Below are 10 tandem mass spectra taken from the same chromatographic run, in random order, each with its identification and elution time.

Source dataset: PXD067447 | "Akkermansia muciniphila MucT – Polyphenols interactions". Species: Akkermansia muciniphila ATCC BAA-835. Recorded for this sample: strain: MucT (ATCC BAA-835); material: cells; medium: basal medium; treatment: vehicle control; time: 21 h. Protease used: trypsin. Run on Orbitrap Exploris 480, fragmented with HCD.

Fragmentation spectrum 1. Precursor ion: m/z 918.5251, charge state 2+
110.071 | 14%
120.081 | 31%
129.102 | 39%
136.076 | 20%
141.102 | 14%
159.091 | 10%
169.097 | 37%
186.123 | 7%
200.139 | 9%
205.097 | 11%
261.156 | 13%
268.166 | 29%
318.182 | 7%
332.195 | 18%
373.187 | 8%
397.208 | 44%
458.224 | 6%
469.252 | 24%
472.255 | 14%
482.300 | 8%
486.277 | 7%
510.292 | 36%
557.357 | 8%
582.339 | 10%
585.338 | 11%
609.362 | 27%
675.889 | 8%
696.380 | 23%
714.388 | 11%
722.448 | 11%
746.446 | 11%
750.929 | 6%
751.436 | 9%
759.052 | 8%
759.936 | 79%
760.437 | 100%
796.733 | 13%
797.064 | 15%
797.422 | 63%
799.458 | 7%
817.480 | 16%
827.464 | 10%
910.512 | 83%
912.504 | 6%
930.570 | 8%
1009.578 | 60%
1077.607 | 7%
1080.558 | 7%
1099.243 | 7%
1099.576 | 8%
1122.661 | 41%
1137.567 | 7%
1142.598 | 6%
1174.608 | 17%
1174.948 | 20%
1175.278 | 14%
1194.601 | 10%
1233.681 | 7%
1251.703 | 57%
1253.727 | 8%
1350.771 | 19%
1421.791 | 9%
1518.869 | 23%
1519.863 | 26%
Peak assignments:
110.071: imm H
120.081: imm F
129.102: y1-H2O
141.102: internal PA-CO
169.097: internal PA
186.123: y2-H2O
205.097: b2
261.156: y3
268.166: internal GIP
318.182: b3
332.195: y4
397.208: internal PAVE
469.252: y5
486.277: b5
510.292: internal PAVEL
582.339: y6
585.338: b6
609.362: internal PAVELV
675.889: y13^2
696.380: y7
714.388: b7
750.929: y15-H2O^2
751.436: y15-H2O^2 isotope
759.936: y15^2
760.437: y15^2 isotope
797.422: y8
827.464: b8
910.512: y9
1009.578: y10
1122.661: y11
1233.681: y12-H2O
1251.703: y12
1350.771: y13
1518.869: y15
1519.863: y15 isotope
Possible identities:
  FGIPAVELVLTNLHAGGK (confidence 0.99)
RT (min): 50.9

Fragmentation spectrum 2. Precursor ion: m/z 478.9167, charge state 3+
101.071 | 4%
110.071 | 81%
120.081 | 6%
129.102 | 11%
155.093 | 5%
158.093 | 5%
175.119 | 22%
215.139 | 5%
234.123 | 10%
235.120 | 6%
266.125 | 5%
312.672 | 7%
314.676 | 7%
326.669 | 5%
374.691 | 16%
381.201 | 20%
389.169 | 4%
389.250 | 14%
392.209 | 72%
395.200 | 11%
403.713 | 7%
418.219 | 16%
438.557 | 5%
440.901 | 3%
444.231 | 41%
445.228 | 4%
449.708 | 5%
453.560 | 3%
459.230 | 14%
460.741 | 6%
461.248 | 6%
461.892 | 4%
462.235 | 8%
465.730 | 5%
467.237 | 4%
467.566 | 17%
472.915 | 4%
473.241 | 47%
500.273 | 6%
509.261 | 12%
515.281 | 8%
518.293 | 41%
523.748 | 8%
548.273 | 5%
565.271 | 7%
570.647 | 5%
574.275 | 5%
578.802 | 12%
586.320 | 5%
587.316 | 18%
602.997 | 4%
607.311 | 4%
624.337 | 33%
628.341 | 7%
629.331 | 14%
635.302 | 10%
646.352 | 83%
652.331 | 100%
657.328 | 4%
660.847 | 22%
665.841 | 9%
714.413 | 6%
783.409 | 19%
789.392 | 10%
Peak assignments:
101.071: imm Q
110.071: imm H
120.081: imm F
158.093: y1-NH3
175.119: y1
215.139: internal TI
234.123: a2
235.120: internal PH
266.125: internal HQ
314.676: y5-H2O^2
326.669: b5^2
389.250: y3
392.209: y6^2
395.200: b6^2
418.219: b3
440.901: y10^3
459.230: b7^2
460.741: y7^2
472.915: parent-H2O^3
473.241: parent-NH3^3
509.261: y8^2
518.293: y4
523.748: b8^2
565.271: b9-H2O^2
574.275: b9^2
578.802: y9-NH3^2
587.316: y9^2
624.337: a5
628.341: y5-H2O
629.331: y5-NH3
635.302: b5-NH3
646.352: y5
652.331: b5
660.847: y10^2
783.409: y6
789.392: b6
Possible identities:
  NFRPHHQETIR (confidence 0.99)
RT (min): 7.7

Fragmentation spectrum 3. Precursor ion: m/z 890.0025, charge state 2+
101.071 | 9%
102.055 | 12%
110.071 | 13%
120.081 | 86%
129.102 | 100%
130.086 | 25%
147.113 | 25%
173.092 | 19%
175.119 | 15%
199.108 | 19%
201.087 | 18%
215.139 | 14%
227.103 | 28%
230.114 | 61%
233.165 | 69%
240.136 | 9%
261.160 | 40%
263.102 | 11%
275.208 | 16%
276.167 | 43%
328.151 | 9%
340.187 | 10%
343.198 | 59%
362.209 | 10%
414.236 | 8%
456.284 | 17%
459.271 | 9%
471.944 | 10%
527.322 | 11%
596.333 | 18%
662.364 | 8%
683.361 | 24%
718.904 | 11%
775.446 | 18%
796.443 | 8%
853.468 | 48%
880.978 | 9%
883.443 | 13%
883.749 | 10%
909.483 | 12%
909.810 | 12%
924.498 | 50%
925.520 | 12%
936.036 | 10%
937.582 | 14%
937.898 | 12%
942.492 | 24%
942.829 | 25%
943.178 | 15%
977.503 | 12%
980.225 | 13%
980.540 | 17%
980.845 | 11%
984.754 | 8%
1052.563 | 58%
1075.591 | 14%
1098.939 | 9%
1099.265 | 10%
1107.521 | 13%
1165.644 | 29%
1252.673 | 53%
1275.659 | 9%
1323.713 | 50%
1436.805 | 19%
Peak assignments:
101.071: imm Q
110.071: imm H
175.119: y1
230.114: b2
343.198: b3
456.284: b4
459.271: y5
527.322: b5
596.333: y6
662.364: y14^2
683.361: y7
718.904: y15^2
775.446: y16^2
796.443: y8
853.468: y9
924.498: y10
1052.563: y11
1165.644: y12
1252.673: y13
1323.713: y14
1436.805: y15
Possible identities:
  TQLLASLQAGLSHAAAAR (confidence 0.99)
RT (min): 35.6

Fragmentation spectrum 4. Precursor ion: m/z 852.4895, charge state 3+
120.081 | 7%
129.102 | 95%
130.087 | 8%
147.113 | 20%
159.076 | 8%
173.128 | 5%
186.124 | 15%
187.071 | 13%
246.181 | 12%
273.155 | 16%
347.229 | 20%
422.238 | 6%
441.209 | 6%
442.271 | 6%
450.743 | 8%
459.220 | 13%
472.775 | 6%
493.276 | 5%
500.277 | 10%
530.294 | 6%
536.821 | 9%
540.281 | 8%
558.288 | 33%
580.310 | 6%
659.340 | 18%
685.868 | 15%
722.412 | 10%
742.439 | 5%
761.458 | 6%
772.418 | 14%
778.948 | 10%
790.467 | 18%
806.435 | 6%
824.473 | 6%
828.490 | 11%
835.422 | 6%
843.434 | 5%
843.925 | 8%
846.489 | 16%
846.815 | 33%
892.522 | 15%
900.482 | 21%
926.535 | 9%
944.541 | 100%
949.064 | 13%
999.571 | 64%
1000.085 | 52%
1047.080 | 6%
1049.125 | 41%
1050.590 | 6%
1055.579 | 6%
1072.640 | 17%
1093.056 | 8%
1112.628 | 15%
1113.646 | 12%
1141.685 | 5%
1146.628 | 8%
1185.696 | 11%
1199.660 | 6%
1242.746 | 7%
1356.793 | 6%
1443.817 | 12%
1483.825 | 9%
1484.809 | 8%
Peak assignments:
129.102: y1-H2O
130.087: y1-NH3
147.113: y1
159.076: a2
186.124: internal GK
187.071: b2
246.181: y2
273.155: internal SGK
347.229: y3
441.209: b5-H2O
450.743: b9^2
459.220: b5
472.775: y9^2
500.277: b10^2
530.294: a6
536.821: y10^2
540.281: b6-H2O
558.288: b6
659.340: b7
685.868: b14^2
722.412: y14^2
761.458: y22^3
772.418: b8
778.948: y15^2
790.467: y23^3
828.490: y16^2
846.489: parent-H2O^3
846.815: parent-NH3^3
892.522: y17^2
900.482: b9
926.535: y9-H2O
944.541: y9
949.064: y18^2
999.571: y19^2
1049.125: y20^2
1055.579: b21^2
1072.640: y10
1112.628: b11
1141.685: y22^2
1146.628: b23-H2O^2
1199.660: b12
1242.746: y12
1356.793: y13
1443.817: y14
1483.825: b15
Possible identities:
  GESGKVTLQVISNGLKPAQTTVTVK (confidence 0.99)
RT (min): 27.1

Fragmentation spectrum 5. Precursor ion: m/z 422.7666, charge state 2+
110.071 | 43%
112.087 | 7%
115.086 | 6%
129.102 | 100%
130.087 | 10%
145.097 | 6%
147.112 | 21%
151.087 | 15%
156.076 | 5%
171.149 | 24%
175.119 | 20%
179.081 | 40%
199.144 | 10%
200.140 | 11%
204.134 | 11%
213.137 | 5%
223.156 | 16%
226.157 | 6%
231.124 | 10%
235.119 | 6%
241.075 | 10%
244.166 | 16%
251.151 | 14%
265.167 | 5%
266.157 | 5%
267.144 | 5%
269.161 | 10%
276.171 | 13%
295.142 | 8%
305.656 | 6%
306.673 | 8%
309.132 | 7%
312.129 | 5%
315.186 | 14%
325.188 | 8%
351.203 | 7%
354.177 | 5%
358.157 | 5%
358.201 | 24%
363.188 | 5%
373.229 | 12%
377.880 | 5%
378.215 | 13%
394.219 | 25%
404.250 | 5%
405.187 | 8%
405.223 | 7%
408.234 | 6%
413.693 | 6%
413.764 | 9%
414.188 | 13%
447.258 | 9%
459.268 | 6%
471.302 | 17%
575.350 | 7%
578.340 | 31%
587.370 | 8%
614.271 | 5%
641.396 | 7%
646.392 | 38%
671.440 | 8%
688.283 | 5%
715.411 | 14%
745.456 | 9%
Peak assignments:
129.102: y1-H2O
130.087: y1-NH3
147.112: y1
171.149: a2
199.144: b2
204.134: y2
315.186: y6-NH3^2
373.229: y7^2
413.764: parent-H2O^2
447.258: y4
575.350: y5
641.396: b6
646.392: y6
745.456: y7
Possible identities:
  VVAKKDGK (confidence 0.99)
RT (min): 5.1

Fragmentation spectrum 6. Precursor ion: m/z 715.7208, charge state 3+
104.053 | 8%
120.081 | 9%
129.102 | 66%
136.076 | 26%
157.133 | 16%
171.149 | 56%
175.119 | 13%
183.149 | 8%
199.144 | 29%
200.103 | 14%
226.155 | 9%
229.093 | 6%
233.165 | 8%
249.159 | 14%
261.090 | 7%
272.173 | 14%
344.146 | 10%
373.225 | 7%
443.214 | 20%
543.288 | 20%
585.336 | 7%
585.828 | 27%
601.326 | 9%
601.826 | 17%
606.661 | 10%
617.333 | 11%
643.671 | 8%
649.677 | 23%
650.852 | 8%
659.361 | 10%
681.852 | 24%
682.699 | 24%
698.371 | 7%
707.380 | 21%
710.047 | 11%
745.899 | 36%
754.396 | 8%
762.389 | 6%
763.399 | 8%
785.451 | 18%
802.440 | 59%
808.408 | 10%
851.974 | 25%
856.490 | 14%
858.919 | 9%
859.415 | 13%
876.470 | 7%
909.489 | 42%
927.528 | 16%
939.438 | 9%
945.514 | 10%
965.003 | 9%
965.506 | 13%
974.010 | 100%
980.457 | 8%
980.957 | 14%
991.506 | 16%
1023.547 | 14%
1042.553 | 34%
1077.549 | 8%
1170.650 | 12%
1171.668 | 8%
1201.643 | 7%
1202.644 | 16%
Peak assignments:
104.053: imm M
120.081: imm F
171.149: a2
175.119: y1
199.144: b2
200.103: internal QA
344.146: internal VED
443.214: b4
606.661: y16^3
617.333: y11^2
649.677: y17^3
681.852: y12^2
682.699: y18^3
710.047: parent-NH3^3
745.899: y13^2
802.440: y14^2
851.974: y15^2
909.489: y16^2
965.003: y17-H2O^2
965.506: y17-H2O^2 isotope
974.010: y17^2
1023.547: y18^2
1077.549: y10
Possible identities:
  VVEDVLKERPGSQAALFMR (confidence 0.99)
Likely interfering peptide: LFKDAASLLAEPR/2 at m/z 715.90, with y2 272.173, y5 585.336, y7 785.451, y8 856.490, y9 927.528, y10 1042.553, y11 1170.650
RT (min): 28.6

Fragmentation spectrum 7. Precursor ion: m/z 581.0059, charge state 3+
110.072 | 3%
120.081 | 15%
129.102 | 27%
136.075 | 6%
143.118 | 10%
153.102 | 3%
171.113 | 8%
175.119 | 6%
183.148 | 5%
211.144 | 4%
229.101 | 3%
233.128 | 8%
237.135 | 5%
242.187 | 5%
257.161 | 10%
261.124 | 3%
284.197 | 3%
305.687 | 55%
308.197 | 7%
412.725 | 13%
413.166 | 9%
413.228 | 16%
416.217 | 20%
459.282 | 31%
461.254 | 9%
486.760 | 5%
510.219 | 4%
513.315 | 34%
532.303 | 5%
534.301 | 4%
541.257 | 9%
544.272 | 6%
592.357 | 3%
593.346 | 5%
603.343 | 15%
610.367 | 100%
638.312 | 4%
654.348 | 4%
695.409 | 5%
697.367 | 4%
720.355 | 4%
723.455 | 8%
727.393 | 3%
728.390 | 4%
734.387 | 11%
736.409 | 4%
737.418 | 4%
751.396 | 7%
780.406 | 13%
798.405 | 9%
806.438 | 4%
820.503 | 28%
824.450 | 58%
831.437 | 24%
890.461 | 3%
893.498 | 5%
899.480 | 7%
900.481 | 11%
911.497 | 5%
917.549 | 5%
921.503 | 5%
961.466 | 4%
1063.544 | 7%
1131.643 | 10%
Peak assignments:
143.118: a2
153.102: b2-H2O
171.113: b2
175.119: y1
183.148: internal PL-CO
211.144: internal PL
242.187: internal LK
257.161: y5^2
284.197: b3
305.687: y6^2
308.197: internal PPL
412.725: b8^2
413.166: internal PGEE
459.282: y9^2
461.254: b9^2
510.219: internal PGEEP
513.315: y5
593.346: y6-NH3
610.367: y6
695.409: b7
723.455: y7
806.438: b8-H2O
820.503: y8
824.450: b8
917.549: y9
921.503: b9
1131.643: b11
Possible identities:
  GLLKPGEEPPLPPGAIR (confidence 0.99)
Likely interfering peptide: VHPISYTLPMASAQVK/3 at m/z 581.31, with b2 237.135, b5 534.301, y6 603.343, b6 697.367, y7 734.387, y8 831.437, b8 911.497
RT (min): 27.0

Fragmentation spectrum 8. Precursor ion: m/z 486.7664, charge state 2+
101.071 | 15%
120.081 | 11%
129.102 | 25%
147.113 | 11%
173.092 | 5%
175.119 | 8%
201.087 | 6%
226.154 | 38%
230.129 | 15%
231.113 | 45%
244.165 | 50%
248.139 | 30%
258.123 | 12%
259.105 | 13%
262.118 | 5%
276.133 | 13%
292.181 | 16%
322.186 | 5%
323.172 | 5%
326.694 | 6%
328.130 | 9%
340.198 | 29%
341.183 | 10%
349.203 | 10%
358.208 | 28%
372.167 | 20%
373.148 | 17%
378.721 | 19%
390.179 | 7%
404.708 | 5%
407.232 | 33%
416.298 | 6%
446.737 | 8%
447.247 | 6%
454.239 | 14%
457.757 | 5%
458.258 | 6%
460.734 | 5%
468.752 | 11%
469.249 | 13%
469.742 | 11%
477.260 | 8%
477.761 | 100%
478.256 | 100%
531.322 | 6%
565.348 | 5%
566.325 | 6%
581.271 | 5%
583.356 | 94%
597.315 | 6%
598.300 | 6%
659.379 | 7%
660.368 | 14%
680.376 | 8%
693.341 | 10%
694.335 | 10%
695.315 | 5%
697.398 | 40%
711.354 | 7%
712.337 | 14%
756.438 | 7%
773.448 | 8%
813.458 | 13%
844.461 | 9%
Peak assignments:
101.071: a1
120.081: imm F
129.102: y1-H2O
147.113: y1
226.154: y2-H2O
244.165: y2
248.139: a2
258.123: b2-H2O
259.105: b2-NH3
262.118: internal FN
276.133: b2
292.181: y5^2
340.198: y3-H2O
341.183: y3-NH3
349.203: y6^2
358.208: y3
372.167: b3-H2O
373.148: b3-NH3
390.179: b3
404.708: b7-H2O^2
454.239: internal NPKN
477.761: parent-H2O^2
478.256: parent-NH3^2
566.325: y5-NH3
583.356: y5
597.315: b5-H2O
598.300: b5-NH3
680.376: y6-NH3
697.398: y6
711.354: b6-H2O
712.337: b6-NH3
844.461: y7
Possible identities:
  QFNPKNPK (confidence 0.99)
RT (min): 8.2

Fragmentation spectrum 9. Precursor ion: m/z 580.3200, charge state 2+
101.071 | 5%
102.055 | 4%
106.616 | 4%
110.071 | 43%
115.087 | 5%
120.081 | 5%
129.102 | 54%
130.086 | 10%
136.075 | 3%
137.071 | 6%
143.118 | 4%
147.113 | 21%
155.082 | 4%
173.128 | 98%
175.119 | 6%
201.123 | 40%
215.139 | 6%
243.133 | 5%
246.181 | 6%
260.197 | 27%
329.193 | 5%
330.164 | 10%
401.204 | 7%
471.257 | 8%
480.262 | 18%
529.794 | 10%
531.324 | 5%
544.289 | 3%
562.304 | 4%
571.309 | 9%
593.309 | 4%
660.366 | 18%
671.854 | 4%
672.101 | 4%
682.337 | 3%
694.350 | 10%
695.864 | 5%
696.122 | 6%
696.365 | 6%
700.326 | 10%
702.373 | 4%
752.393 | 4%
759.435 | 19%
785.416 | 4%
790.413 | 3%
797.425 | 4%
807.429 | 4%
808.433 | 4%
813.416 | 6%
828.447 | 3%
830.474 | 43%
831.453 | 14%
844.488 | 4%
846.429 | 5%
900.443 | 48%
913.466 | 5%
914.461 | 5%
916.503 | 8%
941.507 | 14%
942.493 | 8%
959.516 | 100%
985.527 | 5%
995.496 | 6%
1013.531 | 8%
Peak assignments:
102.055: imm E
129.102: y1-H2O
130.086: y1-NH3
147.113: y1
173.128: a2
201.123: b2
260.197: y2
330.164: b3
401.204: b4
471.257: y8-H2O^2
480.262: y8^2
529.794: y9^2
531.324: y4
571.309: parent-H2O^2
660.366: y5
759.435: y6
785.416: b7
830.474: y7
900.443: b8
941.507: y8-H2O
942.493: y8-NH3
959.516: y8
985.527: a9
1013.531: b9
Possible identities:
  TVEAVERDLK (confidence 0.99)
RT (min): 14.5

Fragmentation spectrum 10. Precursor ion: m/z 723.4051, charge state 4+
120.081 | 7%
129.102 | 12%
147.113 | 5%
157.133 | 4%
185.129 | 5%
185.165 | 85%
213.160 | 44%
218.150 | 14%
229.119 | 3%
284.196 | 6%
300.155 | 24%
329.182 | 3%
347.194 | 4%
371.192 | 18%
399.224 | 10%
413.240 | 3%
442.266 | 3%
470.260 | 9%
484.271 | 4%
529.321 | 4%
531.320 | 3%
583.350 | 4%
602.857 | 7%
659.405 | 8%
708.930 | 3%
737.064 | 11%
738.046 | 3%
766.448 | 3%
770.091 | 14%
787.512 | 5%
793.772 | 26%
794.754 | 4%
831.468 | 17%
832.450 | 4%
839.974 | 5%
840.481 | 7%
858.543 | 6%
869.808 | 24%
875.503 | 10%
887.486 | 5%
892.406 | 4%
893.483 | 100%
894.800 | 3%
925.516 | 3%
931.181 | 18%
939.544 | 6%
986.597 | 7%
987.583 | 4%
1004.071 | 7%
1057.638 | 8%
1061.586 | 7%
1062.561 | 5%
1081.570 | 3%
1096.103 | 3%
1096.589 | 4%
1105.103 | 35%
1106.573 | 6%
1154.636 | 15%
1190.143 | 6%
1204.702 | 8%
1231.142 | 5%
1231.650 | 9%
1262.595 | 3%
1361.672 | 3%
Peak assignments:
120.081: imm F
129.102: y1-H2O
147.113: y1
157.133: internal LA-CO
185.129: internal LA
185.165: a2
213.160: b2
218.150: y2
229.119: internal DL
284.196: b3
300.155: internal LAD
329.182: y3-H2O
347.194: y3
371.192: internal ADLA
399.224: b4
413.240: internal LADL
442.266: y4-H2O
529.321: y10^2
531.320: y5
583.350: b6
602.857: y11^2
659.405: y6
708.930: y13^2
737.064: y20^3
766.448: y14^2
770.091: y21^3
787.512: y7
793.772: y22^3
831.468: y23^3
839.974: y15^2
840.481: y15^2 isotope
858.543: y8
869.808: y24^3
875.503: y16^2
893.483: y25^3
931.181: y26^3
939.544: y17^2
986.597: y9
1004.071: y18^2
1057.638: y10
1061.586: y19^2
1096.103: y20-H2O^2
1096.589: y20-NH3^2
1105.103: y20^2
1154.636: y21^2
1190.143: y22^2
1204.702: y11
Possible identities:
  VLADLAVSDEKAFDVIFAQAKKAIEAK (confidence 0.99)
RT (min): 49.6